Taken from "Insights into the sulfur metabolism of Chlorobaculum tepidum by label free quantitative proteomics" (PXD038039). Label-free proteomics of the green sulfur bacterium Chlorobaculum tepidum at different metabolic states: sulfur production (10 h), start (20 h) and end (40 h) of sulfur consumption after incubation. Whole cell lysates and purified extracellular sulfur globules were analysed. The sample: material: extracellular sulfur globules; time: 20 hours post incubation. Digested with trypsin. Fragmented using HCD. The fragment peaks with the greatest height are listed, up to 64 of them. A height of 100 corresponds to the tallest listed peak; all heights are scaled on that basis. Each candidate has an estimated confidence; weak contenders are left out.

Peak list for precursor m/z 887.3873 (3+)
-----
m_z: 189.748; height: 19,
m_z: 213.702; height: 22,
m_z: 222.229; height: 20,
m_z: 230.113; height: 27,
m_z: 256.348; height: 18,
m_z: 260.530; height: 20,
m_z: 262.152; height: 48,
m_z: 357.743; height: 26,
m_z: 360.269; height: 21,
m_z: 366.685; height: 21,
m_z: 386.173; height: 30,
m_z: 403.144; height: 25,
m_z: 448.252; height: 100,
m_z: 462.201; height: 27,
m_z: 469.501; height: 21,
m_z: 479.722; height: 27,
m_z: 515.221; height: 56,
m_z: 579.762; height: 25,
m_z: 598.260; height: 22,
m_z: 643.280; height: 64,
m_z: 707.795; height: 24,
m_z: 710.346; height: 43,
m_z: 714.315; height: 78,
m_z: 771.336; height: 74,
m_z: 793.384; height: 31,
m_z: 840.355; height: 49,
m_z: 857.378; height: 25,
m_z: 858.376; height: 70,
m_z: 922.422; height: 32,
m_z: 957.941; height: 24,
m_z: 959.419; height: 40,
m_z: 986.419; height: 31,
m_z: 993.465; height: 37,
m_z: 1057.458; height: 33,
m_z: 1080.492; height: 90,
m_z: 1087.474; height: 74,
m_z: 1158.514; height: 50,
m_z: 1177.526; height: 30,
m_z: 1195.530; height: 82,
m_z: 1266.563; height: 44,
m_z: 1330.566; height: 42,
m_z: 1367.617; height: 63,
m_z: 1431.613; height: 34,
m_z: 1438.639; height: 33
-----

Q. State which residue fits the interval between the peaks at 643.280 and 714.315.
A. The peaks are 71.035 apart, matching alanine (A) with residue mass 71.037.

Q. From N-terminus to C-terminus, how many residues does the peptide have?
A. Residue count: 26.

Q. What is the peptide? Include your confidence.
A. RQDDGAAGSTQAATADSAEM[Oxidation]FDSVSR (99%)

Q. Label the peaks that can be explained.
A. 448.25 y4, 1080.49 y10-CH4SO, 1195.53 y11-CH4SO, 714.32 b7, 1087.47 b11, 771.34 b8, 858.38 b9, 643.28 b6, 1367.62 y13-CH4SO, 515.22 b4, 1158.51 b12, 840.36 b9-H2O, 262.15 y2, 1266.56 y12-CH4SO, 710.35 y6, 1330.57 y12, 959.42 b10, 993.47 y9-CH4SO, 1431.61 y13, 1057.46 y9, 1438.64 y14-CH4SO, 922.42 y8-CH4SO, 793.38 y7-CH4SO, 986.42 y8, 386.17 b8²⁺, 230.11 int. TQ, 579.76 b12²⁺, 403.14 int. DSAE, 857.38 y7, 707.80 y13-NH3²⁺